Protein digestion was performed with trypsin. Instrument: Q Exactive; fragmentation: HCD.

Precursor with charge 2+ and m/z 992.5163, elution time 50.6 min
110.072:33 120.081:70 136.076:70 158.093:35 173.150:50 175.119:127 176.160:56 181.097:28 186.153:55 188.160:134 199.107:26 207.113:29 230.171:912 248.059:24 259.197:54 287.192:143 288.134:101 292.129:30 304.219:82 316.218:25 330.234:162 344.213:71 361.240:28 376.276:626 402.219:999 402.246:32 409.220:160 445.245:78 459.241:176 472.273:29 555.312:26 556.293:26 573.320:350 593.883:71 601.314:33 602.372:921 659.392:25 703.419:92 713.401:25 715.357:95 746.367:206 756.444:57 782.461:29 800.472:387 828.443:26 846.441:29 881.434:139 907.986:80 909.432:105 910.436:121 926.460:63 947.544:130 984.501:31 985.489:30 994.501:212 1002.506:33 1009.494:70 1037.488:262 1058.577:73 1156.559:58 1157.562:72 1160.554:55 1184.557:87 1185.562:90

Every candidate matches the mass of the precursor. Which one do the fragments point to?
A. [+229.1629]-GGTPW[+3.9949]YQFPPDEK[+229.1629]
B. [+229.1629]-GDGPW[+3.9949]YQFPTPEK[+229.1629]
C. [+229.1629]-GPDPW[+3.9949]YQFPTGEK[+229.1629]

B fits best.

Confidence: good
Explained peaks: 120.081 -> imm. F | 136.076 -> imm. Y | 181.097 -> PT-H2O internal | 199.107 -> PT internal | 230.171 -> intact tag | 259.197 -> a(1) | 287.192 -> b(1) | 288.134 -> PW[+3.9949] internal | 292.129 -> YQ internal | 376.276 -> y(1) | 402.219 -> b(2) | 459.241 -> b(3) | 556.293 -> b(4) | 602.372 -> y(3) | 703.419 -> y(4) | 746.367 -> b(5) | 782.461 -> y(5)-H2O | 800.472 -> y(5) | 881.434 -> a(6) | 909.432 -> b(6) | 910.436 -> b(6) isotope | 947.544 -> y(6) | 1009.494 -> a(7) | 1037.488 -> b(7) | 1058.577 -> y(7)-NH3 | 1156.559 -> a(8) | 1157.562 -> a(8) isotope | 1184.557 -> b(8) | 1185.562 -> b(8) isotope